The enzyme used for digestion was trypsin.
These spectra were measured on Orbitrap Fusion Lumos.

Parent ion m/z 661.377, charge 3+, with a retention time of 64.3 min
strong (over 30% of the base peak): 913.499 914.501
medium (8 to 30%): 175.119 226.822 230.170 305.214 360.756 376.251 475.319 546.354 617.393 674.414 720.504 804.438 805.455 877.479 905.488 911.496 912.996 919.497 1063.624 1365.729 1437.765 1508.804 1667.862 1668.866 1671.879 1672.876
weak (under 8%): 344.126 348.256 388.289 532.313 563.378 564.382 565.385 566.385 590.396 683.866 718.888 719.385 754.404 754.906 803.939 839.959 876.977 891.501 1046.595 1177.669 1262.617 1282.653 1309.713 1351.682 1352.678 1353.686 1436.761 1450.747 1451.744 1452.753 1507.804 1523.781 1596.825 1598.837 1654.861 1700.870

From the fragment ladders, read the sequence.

The 3+ precursor at m/z 661.377 corresponds to a neutral mass of 1981.109 Da.

y series, read from the C-terminus, starting from water plus a proton (19.018):
y1 175.119: +156.101 = R
y3 720.504: +545.385 = a gap, perhaps K(+304.21) + L/I
y(n) 1063.624: +343.120 = an unassigned stretch
y(n) 1177.669: +114.045 = N
y(n) 1365.729: +188.060 = a gap, perhaps G + M, or S + T
y(n) 1436.761: +71.032 = A
y(n) 1507.804: +71.043 = A
From the end of the y ladder to the whole peptide (MH+): 474.31 = a gap, perhaps A + V, or G + L/I, after taking off the terminal +304.21

b series, read from the N-terminus, starting from a proton (1.007):
b1 376.251: +375.244 = A with the terminal +304.21
b2 475.319: +99.068 = V
b3 546.354: +71.035 = A
b4 617.393: +71.039 = A
b5 674.414: +57.021 = G
b6 805.455: +131.041 = M
b7 919.497: +114.042 = N
b(n) 1262.617: +343.120 = an unassigned stretch
Beyond the last b ion, up to the whole peptide (MH+, less water): 701.49 = an unassigned stretch

Sequence with mass gaps: (tmtpro)-AVAAGMN[343.120 Da][545.385 Da]R.

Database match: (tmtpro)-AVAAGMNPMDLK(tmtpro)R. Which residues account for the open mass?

343.120 = PMD (calculated 343.120)
545.385 = LK(tmtpro) (calculated 545.386)
The whole peptide comes to 1981.110 Da, against 1981.109 measured.

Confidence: 0.99
Identified fragments: 175.119 [y1] | 720.504 [y3] | 360.756 [y3²⁺] | 1063.624 [y6] | 532.313 [y6²⁺] | 1177.669 [y7] | 1365.729 [y9] | 1436.761 [y10] | 718.888 [y10²⁺] | 1507.804 [y11] | 754.404 [y11²⁺] | 803.939 [y12²⁺] | 376.251 [b1] | 475.319 [b2] | 546.354 [b3] | 617.393 [b4] | 674.414 [b5] | 805.455 [b6] | 919.497 [b7] | 1262.617 [b10] | 590.396 [y2-NH3] | 1046.595 [y6-NH3] | 348.256 [a1] | 891.501 [a7] | 344.126 [internal PMD] | 305.214 [tag ion] | 719.385 [y10²⁺ M+1] | 754.906 [y11²⁺ M+1] | 804.438 [y12²⁺ M+1] | 1437.765 [y10 M+1] | 1508.804 [y11 M+1]